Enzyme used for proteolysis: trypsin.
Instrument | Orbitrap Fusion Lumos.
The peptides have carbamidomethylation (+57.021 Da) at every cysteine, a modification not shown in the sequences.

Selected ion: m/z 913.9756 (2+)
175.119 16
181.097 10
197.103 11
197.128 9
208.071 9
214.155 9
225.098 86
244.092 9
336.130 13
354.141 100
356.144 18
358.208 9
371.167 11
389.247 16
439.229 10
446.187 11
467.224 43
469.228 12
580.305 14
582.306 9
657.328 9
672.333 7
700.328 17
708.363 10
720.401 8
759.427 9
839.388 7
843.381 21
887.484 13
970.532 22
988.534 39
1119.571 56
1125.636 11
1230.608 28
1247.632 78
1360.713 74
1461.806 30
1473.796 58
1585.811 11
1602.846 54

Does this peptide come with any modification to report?
Modifications to report: none.

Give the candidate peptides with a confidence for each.
SHELLQMTQQLETLR
Estimated probability: 0.99

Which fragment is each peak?
b3: 354.141
b2: 225.098
y10: 1247.632
y11: 1360.713
y12: 1473.796
y9: 1119.571
y13: 1602.846
b4: 467.224
y8: 988.534
y10-NH3: 1230.608
y8-H2O: 970.532
y3: 389.247
y1: 175.119
b5: 580.305
y7: 887.484
b3-H2O: 336.130
y13-NH3: 1585.811
a2: 197.103
a4: 439.229
b6: 708.363
y6: 759.427

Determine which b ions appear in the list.
b2, b3, b4, b5 and b6.